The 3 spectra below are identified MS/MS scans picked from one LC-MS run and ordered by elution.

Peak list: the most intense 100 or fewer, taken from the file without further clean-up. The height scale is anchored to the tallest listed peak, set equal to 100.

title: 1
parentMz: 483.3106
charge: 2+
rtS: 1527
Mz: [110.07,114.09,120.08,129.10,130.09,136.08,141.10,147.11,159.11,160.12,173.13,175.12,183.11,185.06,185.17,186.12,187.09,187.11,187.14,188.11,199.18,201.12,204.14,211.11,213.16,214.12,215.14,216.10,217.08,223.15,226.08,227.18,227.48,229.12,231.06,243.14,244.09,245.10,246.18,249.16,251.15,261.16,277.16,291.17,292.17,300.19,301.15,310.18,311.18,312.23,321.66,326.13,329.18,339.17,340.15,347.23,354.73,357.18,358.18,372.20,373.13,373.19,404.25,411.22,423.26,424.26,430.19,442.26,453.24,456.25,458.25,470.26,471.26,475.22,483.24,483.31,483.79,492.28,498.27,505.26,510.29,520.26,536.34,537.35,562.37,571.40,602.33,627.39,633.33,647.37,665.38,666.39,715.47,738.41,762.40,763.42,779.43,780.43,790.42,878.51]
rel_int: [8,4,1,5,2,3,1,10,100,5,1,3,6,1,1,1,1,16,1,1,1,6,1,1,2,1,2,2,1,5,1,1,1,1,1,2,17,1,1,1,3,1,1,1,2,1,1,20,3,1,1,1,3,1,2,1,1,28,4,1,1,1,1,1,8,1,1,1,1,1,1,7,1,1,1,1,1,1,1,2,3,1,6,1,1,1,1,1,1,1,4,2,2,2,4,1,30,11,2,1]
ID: HIVLVLSGK
P(correct): 0.90
Peaks accounted for:
110.07 imm. H
129.10 y1-H2O+
130.09 y1-NH3+
147.11 y1+
186.12 y2-H2O+
187.11 y2-NH3+
188.11 y2-NH3+ iso1
204.14 y2+
223.15 a2+
251.15 b2+
291.17 y3+
300.19 y6-NH3++
404.25 y4+
483.31 precursor++
562.37 b5+
715.47 y7+
Further peaks fit a co-eluting peptide: SVNELIYK (2+, m/z 483.27): b3+ 301.15, y2+ 310.18, y3+ 423.26, b4+ 430.19, y4+ 536.34, y6+ 779.43

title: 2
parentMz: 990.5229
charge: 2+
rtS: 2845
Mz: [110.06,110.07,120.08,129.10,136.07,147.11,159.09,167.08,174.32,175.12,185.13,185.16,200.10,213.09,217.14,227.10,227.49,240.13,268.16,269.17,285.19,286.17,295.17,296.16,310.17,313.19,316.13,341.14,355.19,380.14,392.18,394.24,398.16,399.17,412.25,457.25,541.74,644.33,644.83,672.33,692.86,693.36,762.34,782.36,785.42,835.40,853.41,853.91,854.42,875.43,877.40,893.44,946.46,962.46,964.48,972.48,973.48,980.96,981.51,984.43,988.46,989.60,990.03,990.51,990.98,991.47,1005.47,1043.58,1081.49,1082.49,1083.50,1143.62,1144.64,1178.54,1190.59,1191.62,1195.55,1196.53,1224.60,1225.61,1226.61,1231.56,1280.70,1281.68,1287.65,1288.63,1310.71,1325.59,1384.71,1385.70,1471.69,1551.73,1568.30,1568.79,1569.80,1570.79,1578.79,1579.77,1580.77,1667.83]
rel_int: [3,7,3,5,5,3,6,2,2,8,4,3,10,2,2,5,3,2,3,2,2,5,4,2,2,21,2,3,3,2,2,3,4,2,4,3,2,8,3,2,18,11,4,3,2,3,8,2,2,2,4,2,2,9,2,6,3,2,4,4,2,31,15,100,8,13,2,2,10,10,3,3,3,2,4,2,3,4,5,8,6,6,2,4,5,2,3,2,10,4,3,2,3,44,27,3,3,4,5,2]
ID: QALVPSPPPESPYELSLR
P(correct): 0.90
Peaks accounted for:
136.07 imm. Y
175.12 y1+
200.10 b2+
285.19 a3+
295.17 b3-H2O+
296.16 b3-NH3+
313.19 b3+
394.24 b4-H2O+
412.25 b4+
644.33 y11++
644.83 y11++ iso1
692.86 y12++
693.36 y12++ iso1
981.51 precursor-H2O++
1190.59 y10+
1287.65 y11+
1384.71 y12+
1385.70 y12+ iso1
1568.79 y14+
1569.80 y14+ iso1
1570.79 y14+ iso2

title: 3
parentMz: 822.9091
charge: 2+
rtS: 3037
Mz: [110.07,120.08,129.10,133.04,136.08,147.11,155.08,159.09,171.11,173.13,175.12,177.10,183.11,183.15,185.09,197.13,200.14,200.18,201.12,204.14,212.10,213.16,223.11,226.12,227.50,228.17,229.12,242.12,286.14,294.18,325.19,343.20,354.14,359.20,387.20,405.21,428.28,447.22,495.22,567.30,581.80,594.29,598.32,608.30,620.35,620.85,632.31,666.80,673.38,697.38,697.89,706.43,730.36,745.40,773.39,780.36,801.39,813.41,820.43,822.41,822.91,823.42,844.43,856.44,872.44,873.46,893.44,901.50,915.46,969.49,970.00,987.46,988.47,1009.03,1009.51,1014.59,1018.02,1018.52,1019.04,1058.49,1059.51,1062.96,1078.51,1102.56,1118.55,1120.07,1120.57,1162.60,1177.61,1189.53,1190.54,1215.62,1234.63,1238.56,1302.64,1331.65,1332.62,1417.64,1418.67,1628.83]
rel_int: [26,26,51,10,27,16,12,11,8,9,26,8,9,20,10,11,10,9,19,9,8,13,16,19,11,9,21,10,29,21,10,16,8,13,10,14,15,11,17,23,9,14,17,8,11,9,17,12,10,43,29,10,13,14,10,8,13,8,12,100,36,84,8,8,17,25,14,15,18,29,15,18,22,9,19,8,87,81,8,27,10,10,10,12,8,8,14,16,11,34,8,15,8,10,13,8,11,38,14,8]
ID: KVDIMADAAYC(cam)IFK
P(correct): 0.99
Peaks accounted for:
120.08 imm. F
129.10 y1-H2O+
133.04 imm. C(cam)
136.08 imm. Y
147.11 y1+
200.18 a2+
228.17 b2+
294.18 y2+
325.19 b3-H2O+
343.20 b3+
387.20 b7++
567.30 y4+
730.36 y5+
773.39 b7+
801.39 y6+
822.91 precursor++
844.43 b8+
872.44 y7+
915.46 b9+
987.46 y8+
988.47 y8+ iso1
1058.49 y9+
1078.51 b10+
1189.53 y10+
1238.56 b11+
1302.64 y11+
1417.64 y12+
Further peaks fit a co-eluting peptide: LDGFPPGRPSLDNLDQIC(cam)LPSR (3+, m/z 823.09): y1+ 175.12, b2+ 229.12, b3+ 286.14, y3+ 359.20, y6+ 745.40, y7+ 873.46, y10+ 1215.62

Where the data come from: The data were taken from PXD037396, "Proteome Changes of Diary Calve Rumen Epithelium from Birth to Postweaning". The sample is from Bos taurus. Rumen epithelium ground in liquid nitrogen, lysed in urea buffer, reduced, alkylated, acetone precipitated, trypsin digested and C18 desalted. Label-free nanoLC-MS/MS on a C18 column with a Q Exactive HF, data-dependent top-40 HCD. Experimental condition: strain: Holstein; material: rumen epithelium. The digestion used trypsin. MS2 spectra: HCD, acquired on Q Exactive HF.